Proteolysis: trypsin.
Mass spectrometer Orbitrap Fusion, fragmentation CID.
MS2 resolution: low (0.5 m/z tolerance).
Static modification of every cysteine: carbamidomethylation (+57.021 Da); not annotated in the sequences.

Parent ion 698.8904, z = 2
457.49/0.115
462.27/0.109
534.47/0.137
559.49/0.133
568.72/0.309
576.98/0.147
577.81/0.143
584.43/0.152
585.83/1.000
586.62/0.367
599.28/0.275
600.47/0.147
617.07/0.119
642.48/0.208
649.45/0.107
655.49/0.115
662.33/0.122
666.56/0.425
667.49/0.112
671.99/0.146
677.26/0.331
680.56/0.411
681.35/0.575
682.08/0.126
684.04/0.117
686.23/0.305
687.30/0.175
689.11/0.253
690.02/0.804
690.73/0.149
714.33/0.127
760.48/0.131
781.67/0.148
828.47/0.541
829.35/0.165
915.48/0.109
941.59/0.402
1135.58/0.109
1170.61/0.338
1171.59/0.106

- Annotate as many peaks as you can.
  462.27 y4
599.28 y5 +H
714.33 y6 +D
828.47 y7 +N
941.59 y8 +L
1170.61 y10 +TQ
585.83 y10^2
642.48 y11^2 +I
1135.58 b10
690.02 p-18^2
690.73 p-17^2
829.35 y7 iso1
1171.59 y10 iso1

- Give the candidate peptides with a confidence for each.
  IITQLNDHTVSR
Match confidence: high